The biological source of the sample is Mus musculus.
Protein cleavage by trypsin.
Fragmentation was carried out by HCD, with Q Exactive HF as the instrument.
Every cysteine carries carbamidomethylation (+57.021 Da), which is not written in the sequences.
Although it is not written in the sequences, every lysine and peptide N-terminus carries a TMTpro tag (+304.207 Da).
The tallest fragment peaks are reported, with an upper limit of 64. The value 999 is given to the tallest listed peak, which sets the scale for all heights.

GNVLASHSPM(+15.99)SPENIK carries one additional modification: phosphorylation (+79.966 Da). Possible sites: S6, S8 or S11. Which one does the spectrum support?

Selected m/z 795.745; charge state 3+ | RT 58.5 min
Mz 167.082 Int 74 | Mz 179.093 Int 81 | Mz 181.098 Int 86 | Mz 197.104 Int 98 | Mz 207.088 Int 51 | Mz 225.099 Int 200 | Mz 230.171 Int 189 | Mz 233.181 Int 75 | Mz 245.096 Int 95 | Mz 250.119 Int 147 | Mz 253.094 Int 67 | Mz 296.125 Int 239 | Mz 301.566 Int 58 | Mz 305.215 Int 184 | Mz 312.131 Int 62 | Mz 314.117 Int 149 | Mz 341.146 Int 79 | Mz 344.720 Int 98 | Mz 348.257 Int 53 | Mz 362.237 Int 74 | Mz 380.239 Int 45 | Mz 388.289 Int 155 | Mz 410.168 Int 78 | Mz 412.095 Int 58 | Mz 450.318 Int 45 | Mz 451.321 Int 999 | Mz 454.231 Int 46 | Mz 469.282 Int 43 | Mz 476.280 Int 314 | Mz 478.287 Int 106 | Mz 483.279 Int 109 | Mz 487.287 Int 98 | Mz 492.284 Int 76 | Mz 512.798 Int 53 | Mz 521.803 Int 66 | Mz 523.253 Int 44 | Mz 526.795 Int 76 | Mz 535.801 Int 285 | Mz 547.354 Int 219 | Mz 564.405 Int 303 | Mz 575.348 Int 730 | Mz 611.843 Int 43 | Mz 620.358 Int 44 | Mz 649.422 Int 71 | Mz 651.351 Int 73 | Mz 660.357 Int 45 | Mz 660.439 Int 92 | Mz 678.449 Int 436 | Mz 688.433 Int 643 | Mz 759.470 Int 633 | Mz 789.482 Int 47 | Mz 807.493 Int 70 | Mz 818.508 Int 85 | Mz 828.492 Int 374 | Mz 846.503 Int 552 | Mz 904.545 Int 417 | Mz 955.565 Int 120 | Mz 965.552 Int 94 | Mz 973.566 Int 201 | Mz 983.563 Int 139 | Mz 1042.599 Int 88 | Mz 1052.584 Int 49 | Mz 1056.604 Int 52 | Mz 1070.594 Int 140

The modified site is S11, giving GNVLASHSPM(+15.99)S(+79.97)PENIK. The site that agrees with b8^2+ at 535.801 and b8 at 1070.594 is S11 and not S8. What is seen for b8^2+ at 535.801, b6 at 846.503 and b8 at 1070.594 fits S11 and does not fit S6.

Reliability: very strong, 99%
Interpreted peaks:
- 197.104: internal-SH-CO
- 207.088: internal-SH-H2O
- 225.099: internal-SH
- 245.096: internal-PM(+15.99)
- 305.215: intact tag
- 312.131: internal-SHS
- 341.146: internal-PEN
- 362.237: b1
- 412.095: internal-PM(+15.99)S(+79.97)
- 451.321: y1
- 454.231: internal-PENI
- 476.280: b2
- 483.279: b7-H2O^2+
- 487.287: y6-H3PO4^2+
- 492.284: b7^2+
- 526.795: b8-H2O^2+
- 535.801: b8^2+
- 547.354: a3
- 564.405: y2
- 575.348: b3
- 660.439: y3-H2O
- 678.449: y3
- 688.433: b4
- 759.470: b5
- 789.482: y4-H2O
- 807.493: y4
- 818.508: a6
- 828.492: b6-H2O
- 846.503: b6
- 904.545: y5
- 955.565: a7
- 965.552: b7-H2O
- 973.566: y6-H3PO4
- 983.563: b7
- 1042.599: a8
- 1052.584: b8-H2O
- 1070.594: b8